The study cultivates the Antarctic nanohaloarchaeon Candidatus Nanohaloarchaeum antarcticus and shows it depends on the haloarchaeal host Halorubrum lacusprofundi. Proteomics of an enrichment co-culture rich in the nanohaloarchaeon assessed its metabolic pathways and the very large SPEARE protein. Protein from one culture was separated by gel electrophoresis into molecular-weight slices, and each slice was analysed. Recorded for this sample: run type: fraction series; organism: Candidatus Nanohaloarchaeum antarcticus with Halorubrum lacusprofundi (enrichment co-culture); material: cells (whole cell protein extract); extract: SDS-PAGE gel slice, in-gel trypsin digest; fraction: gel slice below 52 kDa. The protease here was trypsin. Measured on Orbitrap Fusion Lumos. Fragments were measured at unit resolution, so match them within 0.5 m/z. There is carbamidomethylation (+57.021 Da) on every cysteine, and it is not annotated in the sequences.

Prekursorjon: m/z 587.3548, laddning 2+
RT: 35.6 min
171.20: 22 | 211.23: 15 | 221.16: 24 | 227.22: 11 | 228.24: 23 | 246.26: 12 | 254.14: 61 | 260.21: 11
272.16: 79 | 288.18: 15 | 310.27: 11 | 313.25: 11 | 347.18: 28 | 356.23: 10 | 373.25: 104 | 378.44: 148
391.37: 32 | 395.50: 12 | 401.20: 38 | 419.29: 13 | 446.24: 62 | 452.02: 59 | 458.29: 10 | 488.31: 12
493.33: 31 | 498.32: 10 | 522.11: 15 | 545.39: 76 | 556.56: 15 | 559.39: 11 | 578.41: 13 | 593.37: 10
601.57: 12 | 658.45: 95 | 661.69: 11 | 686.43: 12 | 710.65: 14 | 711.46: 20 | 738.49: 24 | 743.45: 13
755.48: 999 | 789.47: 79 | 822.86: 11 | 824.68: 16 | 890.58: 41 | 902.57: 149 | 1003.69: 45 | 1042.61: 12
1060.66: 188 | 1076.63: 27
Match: IGTFPLVVTAR
Estimated confidence: firm, 99%
Alternatives: none found
PTMs: none
Molecular formula: C55H92N14O14
Calculated monoisotopic mass: 1172.6917 Da
Precursor mass error: +2.8 ppm
Cleavages seen: 8 of 10
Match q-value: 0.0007
Observed mass: 1172.695 Da
Interpreted peaks:
171.20: 22 b_2 | 211.23: 15 ? | 221.16: 24 ? | 227.22: 11 ? | 228.24: 23 y_2-H2O | 246.26: 12 ? | 254.14: 61 b_3-H2O | 260.21: 11 ?
272.16: 79 b_3 | 288.18: 15 ? | 310.27: 11 ? | 313.25: 11 ? | 347.18: 28 y_3 | 356.23: 10 ? | 373.25: 104 ? | 378.44: 148 y_7²⁺
391.37: 32 a_4 | 395.50: 12 ? | 401.20: 38 b_4-H2O | 419.29: 13 ? | 446.24: 62 y_4 | 452.02: 59 y_8²⁺ | 458.29: 10 ? | 488.31: 12 ?
493.33: 31 y_9-H2O²⁺ | 498.32: 10 ? | 522.11: 15 ? | 545.39: 76 y_5 | 556.56: 15 ? | 559.39: 11 ? | 578.41: 13 ? | 593.37: 10 ?
601.57: 12 ? | 658.45: 95 y_6 | 661.69: 11 ? | 686.43: 12 ? | 710.65: 14 ? | 711.46: 20 b_7-NH3 | 738.49: 24 y_7-NH3 | 743.45: 13 ?
755.48: 999 y_7 | 789.47: 79 ? | 822.86: 11 ? | 824.68: 16 ? | 890.58: 41 ? | 902.57: 149 y_8 | 1003.69: 45 y_9 | 1042.61: 12 ?
1060.66: 188 y_10 | 1076.63: 27 ?